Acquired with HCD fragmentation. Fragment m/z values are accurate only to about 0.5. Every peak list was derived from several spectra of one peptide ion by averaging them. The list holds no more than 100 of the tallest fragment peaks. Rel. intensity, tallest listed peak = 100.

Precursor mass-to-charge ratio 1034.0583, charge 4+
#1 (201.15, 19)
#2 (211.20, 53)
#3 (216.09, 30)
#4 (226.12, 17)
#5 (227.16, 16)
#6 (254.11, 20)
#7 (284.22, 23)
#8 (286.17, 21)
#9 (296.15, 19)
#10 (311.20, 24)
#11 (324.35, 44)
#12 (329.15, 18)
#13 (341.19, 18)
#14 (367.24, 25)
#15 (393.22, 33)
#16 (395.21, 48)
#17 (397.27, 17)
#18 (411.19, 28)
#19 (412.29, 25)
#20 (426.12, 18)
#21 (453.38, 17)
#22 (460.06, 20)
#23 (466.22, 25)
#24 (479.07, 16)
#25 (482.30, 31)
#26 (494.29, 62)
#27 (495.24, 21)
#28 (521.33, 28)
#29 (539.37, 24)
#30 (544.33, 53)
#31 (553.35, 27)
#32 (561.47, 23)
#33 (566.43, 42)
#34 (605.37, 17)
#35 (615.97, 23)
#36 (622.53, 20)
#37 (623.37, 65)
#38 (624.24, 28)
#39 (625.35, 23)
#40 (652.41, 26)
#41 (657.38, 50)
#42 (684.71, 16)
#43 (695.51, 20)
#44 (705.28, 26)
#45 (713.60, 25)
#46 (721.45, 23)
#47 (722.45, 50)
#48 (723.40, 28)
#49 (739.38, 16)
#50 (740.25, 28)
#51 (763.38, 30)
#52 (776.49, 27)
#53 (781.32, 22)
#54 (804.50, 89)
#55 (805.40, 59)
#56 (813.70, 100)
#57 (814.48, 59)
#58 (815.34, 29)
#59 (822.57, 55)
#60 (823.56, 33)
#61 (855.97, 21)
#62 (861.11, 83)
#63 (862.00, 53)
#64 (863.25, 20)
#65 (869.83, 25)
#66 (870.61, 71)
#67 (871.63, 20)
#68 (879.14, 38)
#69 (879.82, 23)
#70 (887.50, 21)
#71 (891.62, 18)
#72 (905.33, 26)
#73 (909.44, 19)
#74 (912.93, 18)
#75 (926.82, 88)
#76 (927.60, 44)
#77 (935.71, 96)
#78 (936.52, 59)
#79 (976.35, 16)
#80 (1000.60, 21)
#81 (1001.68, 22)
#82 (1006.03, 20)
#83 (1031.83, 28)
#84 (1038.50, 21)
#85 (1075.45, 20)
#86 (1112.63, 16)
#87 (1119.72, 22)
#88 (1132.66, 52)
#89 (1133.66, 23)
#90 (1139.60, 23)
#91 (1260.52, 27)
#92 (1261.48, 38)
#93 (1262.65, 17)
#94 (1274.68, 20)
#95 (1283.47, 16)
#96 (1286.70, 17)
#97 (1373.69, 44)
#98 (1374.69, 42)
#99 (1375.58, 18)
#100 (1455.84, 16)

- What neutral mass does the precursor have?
  It comes to 4132.204 Da, via (m/z − 1.00728) × 4.

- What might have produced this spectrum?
  QPGEVEVPVIGGHSGVTILPLLSQVPGVSFTEQEVADL[Label:13C(6)]TK (almost certain, 99%)

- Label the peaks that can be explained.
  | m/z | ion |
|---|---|
| 367.24 | y3 |
| 482.30 | y4 |
| 553.35 | y5 |
| 652.41 | y6 |
| 781.32 | y7 |
| 909.44 | y8 |
| 1038.50 | y9 |
| 1139.60 | y10 |
| 1286.70 | y11 |
| 1373.69 | y12 |
| 1132.66 | y21(2+) |
| 226.12 | b2 |
| 739.38 | b7 |
| 722.45 | b15(2+) |
| 822.57 | b17(2+) |
| 879.14 | b18(2+) |
| 721.45 | b7-H2O |
| 935.71 | b19(2+) or b9 |
| 1374.69 | y12 13C |